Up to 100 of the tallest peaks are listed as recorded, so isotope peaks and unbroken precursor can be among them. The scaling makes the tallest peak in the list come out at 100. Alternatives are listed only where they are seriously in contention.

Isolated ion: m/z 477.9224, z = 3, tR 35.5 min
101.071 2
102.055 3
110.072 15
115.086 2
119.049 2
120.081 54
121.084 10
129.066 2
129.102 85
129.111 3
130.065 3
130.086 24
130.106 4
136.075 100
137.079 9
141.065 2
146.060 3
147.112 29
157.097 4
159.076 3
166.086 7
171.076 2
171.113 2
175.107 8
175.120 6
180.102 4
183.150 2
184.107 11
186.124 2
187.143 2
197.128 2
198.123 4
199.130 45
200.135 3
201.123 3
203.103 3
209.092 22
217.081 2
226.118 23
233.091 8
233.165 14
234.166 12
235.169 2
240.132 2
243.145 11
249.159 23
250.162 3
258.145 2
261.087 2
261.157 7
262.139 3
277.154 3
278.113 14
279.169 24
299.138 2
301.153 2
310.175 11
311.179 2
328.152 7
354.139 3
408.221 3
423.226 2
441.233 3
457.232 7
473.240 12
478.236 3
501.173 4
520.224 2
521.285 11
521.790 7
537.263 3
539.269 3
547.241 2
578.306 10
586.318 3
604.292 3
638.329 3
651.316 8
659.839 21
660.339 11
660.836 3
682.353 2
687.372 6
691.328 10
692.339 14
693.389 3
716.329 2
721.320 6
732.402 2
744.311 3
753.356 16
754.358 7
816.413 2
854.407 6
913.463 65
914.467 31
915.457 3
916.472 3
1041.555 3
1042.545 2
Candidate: IYNKPETIYYK (firm, 99%)
Elemental formula: C69H102N14O19; Monoisotopic mass: 1430.7446 Da; Error: +0.6 ppm; Matched intensity: 52%; From protein: Bromodomain-containing protein 7 (BRD7, Q9NPI1); Location: 209-219; Species: Homo sapiens; Order not fixed by the main ion series: none
Ions assigned: 102.055 -> Imm-E | 129.102 -> y1-H2O | 130.086 -> y1-NH3 | 136.075 -> Imm-Y | 137.079 -> Imm-Y isotope | 147.112 -> y1 | 249.159 -> a2 | 250.162 -> a2 isotope | 277.154 -> b2 | 310.175 -> y2 | 311.179 -> y2 isotope | 328.152 -> internal-PET | 441.233 -> internal-PETI | 457.232 -> y7 2+ | 473.240 -> y3 | 521.285 -> y8 2+ | 521.790 -> y8 2+ isotope | 578.306 -> y9 2+ | 586.318 -> y4 | 604.292 -> internal-PETIY | 651.316 -> y10-NH3 2+ | 659.839 -> y10 2+ | 660.339 -> y10 2+ isotope | 660.836 -> y10 2+ 2nd isotope | 687.372 -> y5 | 816.413 -> y6 | 913.463 -> y7 | 914.467 -> y7 isotope | 1041.555 -> y8

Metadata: Organism(s): Homo sapiens. Recorded for this sample: strain: K562; treatment: none (nuclear proteome); extract: nuclear extract, FASP digest; method: label-free, SAX fractionation; fraction: SAX pH 5. Which fragmentation method? HCD.